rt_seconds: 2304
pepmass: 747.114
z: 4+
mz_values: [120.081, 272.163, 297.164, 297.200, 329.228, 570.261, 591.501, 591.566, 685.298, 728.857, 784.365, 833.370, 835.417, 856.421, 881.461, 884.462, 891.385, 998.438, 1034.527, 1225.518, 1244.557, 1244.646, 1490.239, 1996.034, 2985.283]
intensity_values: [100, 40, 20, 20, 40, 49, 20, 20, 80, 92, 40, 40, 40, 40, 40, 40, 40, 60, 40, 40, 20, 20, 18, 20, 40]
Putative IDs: {"TSWLDGKHVVFGEVLDGFDVVDYMEK": "possible, 60%"}
Observed mass: 2984.427 Da
Assigned peaks:
120.081 F immonium
728.857 b13(2+)
685.298 y5
998.438 y8
570.261 y4
784.365 y6

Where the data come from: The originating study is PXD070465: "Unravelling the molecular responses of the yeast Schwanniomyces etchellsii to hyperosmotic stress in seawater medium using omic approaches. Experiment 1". Enzymatic digestion was performed using trypsin. Spectrometer: TripleTOF 6600+.